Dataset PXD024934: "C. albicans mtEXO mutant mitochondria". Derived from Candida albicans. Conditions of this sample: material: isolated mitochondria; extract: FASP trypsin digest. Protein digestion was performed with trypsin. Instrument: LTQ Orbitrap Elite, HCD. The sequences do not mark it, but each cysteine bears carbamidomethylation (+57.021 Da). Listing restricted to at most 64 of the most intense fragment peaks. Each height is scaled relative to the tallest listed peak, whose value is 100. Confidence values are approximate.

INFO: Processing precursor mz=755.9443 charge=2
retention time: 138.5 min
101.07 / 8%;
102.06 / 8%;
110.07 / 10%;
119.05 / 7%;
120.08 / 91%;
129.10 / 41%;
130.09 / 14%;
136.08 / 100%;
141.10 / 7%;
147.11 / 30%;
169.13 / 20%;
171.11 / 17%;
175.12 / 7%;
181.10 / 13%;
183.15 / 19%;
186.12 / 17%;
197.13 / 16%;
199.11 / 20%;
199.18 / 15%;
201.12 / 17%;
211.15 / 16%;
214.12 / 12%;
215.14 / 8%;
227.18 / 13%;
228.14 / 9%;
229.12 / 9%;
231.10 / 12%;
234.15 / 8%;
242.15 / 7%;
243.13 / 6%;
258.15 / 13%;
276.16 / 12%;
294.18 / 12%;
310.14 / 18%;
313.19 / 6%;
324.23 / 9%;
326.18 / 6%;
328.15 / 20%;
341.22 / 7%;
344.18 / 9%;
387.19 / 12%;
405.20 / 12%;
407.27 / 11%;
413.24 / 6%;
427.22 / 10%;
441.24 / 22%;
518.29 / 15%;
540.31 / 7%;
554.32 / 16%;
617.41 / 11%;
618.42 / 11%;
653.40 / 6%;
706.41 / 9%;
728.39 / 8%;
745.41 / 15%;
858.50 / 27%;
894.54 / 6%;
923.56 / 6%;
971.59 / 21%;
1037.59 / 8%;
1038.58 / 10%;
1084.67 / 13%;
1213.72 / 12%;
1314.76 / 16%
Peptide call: VPTELLIQVIEEK, 99%
Modifications: none
Theoretical neutral mass: 1509.8654 Da
Share of listed intensity explained: 46%
Source protein: pyridoxal 5'-phosphate synthase (glutamine hydrolyzing) (SNZ1, Q5AIA6)
Location: 189-201
Protein's organism: Candida albicans
Explained peaks:
* 101.07 = imm(Q)
* 102.06 = imm(E)
* 129.10 = y1-H2O
* 130.09 = y1-NH3
* 147.11 = y1
* 169.13 = a2
* 197.13 = b2
* 258.15 = y2-H2O
* 276.16 = y2
* 310.14 = int PTE-H2O
* 326.18 = int TEL-H2O
* 328.15 = int PTE
* 341.22 = int IQV
* 344.18 = int TEL
* 387.19 = y3-H2O
* 405.20 = y3
* 427.22 = b4
* 441.24 = int PTEL
* 518.29 = y4
* 540.31 = b5
* 554.32 = int PTELL
* 653.40 = b6
* 706.41 = y12++
* 728.39 = y6-NH3
* 745.41 = y6
* 858.50 = y7
* 894.54 = b8
* 971.59 = y8
* 1084.67 = y9
* 1213.72 = y10
* 1314.76 = y11